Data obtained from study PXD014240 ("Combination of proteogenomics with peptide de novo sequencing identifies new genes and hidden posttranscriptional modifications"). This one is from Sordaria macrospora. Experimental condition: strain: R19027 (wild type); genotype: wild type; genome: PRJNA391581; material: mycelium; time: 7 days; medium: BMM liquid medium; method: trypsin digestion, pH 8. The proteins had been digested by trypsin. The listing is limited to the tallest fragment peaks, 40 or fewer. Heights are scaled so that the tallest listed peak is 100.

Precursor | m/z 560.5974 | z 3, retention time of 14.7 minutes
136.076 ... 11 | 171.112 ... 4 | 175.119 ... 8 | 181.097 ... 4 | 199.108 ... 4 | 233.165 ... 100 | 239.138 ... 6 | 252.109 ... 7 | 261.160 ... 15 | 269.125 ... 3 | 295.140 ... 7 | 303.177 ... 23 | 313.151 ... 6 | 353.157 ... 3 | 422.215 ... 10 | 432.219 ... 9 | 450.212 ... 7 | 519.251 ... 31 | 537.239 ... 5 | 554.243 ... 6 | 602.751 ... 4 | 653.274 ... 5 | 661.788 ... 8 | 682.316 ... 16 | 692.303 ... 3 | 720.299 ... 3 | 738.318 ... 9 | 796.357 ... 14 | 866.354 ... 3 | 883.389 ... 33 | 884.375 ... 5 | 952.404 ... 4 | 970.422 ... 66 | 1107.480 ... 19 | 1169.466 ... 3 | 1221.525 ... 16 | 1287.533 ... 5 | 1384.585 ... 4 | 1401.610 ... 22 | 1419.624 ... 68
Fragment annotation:
175.12  y1
303.18  y2
432.22  y3
519.25  y4
682.32  y5
796.36  y6
883.39  y7
970.42  y8
1107.48  y9
554.24  y9^2
1221.53  y10
661.79  y11^2
1419.62  y12
261.16  b2
952.40  y8-18
602.75  y10-17^2
653.27  y11-17^2
1401.61  y12-18
233.17  a2
171.11  internal PT-28
181.10  internal PT-18
199.11  internal PT
252.11  internal NH
295.14  internal PTN-18
313.15  internal PTN
353.16  internal TNH
450.21  internal PTNH
537.24  internal PTNHS
136.08  immonium Y
Candidates, best first:
1. FLPTNHSSNYSEQR	secure
Mods: none
Chemical formula: C72H106N22O25
Calculated monoisotopic mass: 1678.7699 Da
Mass error: +0.3 ppm
Share of listed intensity explained: 91%
Backbone bonds with an ion: 12 of 13
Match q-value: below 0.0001
Protein's organism: Sordaria macrospora
Neutral mass: 1678.770 Da
Stretches of unproven order: F1-L2